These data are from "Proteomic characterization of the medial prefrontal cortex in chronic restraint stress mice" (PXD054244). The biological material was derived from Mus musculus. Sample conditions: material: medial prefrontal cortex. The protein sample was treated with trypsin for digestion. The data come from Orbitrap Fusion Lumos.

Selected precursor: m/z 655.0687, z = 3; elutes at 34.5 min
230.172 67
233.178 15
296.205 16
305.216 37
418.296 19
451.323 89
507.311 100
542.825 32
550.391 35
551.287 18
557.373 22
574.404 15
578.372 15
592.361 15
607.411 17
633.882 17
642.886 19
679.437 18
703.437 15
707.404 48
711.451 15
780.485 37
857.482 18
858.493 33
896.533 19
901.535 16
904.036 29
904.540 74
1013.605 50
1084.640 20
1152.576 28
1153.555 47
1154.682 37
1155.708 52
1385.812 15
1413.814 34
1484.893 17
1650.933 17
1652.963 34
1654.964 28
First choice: (tmtpro)-LRPGLGDAVTEVK(tmtpro)
Confidence in the match: 99%
Theoretical neutral mass: 1962.1759 Da
Matched intensity: 51%
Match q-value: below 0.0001
Taxon: Mus musculus
Measured neutral mass: 1962.184 Da
Order taken from the database: P3-D7
Assigned peaks: cleaved tag at 305.22, b(1) at 418.30, y(1) at 451.32, b(7)++ at 507.31, b(8)++ at 542.83, y(2) at 550.39, b(2)-NH3 at 557.37, b(2) at 574.40, b(9)++ at 592.36, b(10)-H2O++ at 633.88, b(10)++ at 642.89, y(3) at 679.44, b(11)++ at 707.40, b(4)-NH3 at 711.45, y(4) at 780.49, b(7) at 1013.61, b(8) at 1084.64, a(11) at 1385.81, b(11) at 1413.81